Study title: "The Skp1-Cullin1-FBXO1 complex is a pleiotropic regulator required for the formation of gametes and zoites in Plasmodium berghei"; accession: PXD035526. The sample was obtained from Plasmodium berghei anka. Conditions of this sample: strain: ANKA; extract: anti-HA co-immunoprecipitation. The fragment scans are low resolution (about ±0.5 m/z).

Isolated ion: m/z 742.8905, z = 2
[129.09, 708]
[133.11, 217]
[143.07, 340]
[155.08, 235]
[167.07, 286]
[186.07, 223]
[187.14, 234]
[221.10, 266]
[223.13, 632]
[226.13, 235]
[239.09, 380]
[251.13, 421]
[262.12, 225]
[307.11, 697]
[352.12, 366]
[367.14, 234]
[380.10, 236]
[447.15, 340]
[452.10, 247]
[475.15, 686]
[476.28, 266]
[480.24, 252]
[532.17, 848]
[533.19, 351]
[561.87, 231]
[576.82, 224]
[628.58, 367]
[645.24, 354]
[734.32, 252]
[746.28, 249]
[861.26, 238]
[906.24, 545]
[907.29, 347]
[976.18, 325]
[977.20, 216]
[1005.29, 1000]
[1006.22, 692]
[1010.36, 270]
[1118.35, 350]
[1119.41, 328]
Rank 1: KTHIVC(+57.02)TLGPAC(+57.02)K, probability 99%
Formula: C63H109N19O18S2
Peak assignments: 129.09 is y1-H2O | 307.11 is y2 | 367.14 is b3 | 452.10 is a4 | 475.15 is y4 | 476.28 is y4 isotope | 480.24 is b4 | 532.17 is y5 | 533.19 is y5 isotope | 628.58 is y11^2+ | 645.24 is y6 | 746.28 is y7 | 906.24 is y8 | 907.29 is y8 isotope | 1005.29 is y9 | 1006.22 is y9 isotope | 1010.36 is b9 | 1118.35 is y10